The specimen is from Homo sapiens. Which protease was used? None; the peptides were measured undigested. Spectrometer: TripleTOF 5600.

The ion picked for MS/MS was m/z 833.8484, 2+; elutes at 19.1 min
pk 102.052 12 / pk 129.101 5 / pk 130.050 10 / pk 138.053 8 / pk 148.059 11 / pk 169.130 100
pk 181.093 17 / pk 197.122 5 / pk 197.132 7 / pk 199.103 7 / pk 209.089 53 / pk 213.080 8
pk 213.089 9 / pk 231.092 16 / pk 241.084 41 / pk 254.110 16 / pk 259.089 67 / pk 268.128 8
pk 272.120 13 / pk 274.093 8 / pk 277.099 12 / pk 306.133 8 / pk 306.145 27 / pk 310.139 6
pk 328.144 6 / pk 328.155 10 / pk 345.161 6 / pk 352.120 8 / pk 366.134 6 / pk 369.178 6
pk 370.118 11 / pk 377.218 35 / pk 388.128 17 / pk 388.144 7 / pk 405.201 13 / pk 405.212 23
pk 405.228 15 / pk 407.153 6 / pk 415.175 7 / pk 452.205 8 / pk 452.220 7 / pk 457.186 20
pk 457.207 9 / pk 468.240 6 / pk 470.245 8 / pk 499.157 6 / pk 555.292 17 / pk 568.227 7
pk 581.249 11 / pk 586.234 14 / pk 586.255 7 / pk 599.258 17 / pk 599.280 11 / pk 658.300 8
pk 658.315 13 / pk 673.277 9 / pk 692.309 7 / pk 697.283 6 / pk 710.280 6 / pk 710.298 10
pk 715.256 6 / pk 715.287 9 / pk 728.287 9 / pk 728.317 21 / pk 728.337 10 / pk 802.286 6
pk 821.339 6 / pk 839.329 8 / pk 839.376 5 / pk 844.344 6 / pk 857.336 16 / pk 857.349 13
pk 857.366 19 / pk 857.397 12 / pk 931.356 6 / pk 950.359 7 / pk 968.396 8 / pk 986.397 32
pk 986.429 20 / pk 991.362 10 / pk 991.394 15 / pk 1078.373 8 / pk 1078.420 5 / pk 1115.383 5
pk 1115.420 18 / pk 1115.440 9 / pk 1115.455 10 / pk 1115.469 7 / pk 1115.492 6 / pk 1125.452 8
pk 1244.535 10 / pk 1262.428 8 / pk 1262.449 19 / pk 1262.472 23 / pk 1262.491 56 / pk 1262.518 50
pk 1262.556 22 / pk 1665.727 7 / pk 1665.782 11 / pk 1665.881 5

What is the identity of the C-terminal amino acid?
E = glutamate.

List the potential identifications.
[-17.0265]-QPPVPSSPTEEEEEE (confident)

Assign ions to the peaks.
102.052 immonium E
130.050 y1-H2O
148.059 y1
181.093 a2
209.089 b2
254.110 internal PSS-H2O
259.089 y2-H2O
272.120 internal PSS
277.099 y2
306.145 b3
310.139 internal PTE-H2O
328.144 internal PTE
369.178 internal PSSP
377.218 a4
388.128 y3-H2O
405.212 b4
415.175 internal SPTE
457.186 internal PTEE
468.240 internal PVPSS
586.234 internal PTEEE
599.258 internal PSSPTE
658.315 b7-H2O
857.397 b9-NH3
986.429 b10-NH3
991.362 y8
1078.420 y9
1115.492 b11-NH3
1244.535 b12-NH3
1262.491 y11

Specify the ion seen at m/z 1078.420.
The annotation at m/z 1078.420 is y9, which stands for the last 9 residues (SPTEEEEEE), charge 1+.

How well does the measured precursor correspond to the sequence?
Calculated m/z: 833.8520; error: -4.3 ppm.

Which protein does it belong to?
Glucosidase 2 subunit beta (PRKCSH, P14314), residues 304 to 318.